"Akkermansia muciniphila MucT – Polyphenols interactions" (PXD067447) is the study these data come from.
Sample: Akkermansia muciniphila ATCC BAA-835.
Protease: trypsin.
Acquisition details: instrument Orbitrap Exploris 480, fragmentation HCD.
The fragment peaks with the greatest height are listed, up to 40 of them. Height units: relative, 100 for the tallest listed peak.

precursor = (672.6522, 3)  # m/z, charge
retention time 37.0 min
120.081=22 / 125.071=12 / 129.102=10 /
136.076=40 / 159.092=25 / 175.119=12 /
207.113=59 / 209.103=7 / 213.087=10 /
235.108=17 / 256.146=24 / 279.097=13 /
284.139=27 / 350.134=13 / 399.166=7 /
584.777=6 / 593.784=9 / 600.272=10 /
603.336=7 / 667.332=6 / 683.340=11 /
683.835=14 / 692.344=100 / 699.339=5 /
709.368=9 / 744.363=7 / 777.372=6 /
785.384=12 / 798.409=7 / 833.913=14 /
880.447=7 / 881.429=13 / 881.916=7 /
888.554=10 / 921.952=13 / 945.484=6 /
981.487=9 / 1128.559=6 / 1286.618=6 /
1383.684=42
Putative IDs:
- AYDPWPGTFTNYWNRK (0.99)
Modifications: none
Elemental formula: C96H126N24O25
Calculated monoisotopic mass: 2014.9326 Da
Explained intensity: 77%
Bond coverage: 9 of 15
From protein: Methionyl-tRNA formyltransferase (fmt, B2UQR9)
Species: Akkermansia muciniphila
Observed mass: 2014.935 Da
Residues whose order the peaks leave open: A1-Y2, G7-T8, N11-Y12, W13-K16
Peak annotations: 603.34 -> y4, 880.45 -> y6, 981.49 -> y7, 1128.56 -> y8, 1286.62 -> y10, 1383.68 -> y11, 692.34 -> y11(2+), 785.38 -> y12(2+), 833.91 -> y13(2+), 235.11 -> b2, 350.13 -> b3, 129.10 -> y1-H2O, 683.34 -> y11-H2O(2+), 683.84 -> y11-NH3(2+), 207.11 -> a2, 213.09 -> internal DP, 256.15 -> internal PW-CO, 279.10 -> internal YD, 284.14 -> internal PW, 399.17 -> internal DPW, 120.08 -> immonium F, 136.08 -> immonium Y, 159.09 -> immonium W
Likely also present: VRDNDVVFFFNFRADR (3+, m/z 673.01): 175.12 -> y1, 600.27 -> b5, 699.34 -> b6, 798.41 -> b7, 945.48 -> b8